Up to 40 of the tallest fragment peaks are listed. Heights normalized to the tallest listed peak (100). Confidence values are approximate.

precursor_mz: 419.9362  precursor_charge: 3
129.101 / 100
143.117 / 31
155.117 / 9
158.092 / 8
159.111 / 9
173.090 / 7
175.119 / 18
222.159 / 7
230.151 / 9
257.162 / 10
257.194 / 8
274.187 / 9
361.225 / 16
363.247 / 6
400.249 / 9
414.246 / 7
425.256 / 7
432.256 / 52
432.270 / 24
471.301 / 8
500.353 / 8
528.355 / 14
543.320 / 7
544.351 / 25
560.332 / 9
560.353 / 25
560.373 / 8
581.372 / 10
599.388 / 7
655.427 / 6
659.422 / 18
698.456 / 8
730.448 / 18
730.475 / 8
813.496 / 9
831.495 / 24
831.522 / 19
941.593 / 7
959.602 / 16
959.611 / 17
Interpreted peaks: 175.119: y1, 274.187: y2, 361.225: y3, 432.256: y4, 560.353: y5, 659.422: y6, 959.602: y9, 544.351: y10++, 528.355: b5, 599.388: b6, 698.456: b7, 158.092: y1-NH3, 257.162: y2-NH3, 414.246: y4-H2O, 543.320: y5-NH3, 813.496: y8-H2O, 941.593: y9-H2O, 471.301: y9-H2O++, 581.372: b6-H2O, 143.117: a2, 500.353: a5, 230.151: internal KT
Match: AVKKTAVKASVR (almost certain)
PTMs: none
Calculated mass: 1256.7929 Da
Explained intensity: 52%
Backbone bonds with an ion: 9 of 11
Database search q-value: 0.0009
Taxon: Mycobacterium tuberculosis
Precursor neutral mass: 1256.787 Da
Residues the ladder does not order: A1-V2, K4-T5

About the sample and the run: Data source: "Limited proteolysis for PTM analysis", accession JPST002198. Protease for the digest: trypsin. Spectrometer: TripleTOF 5600.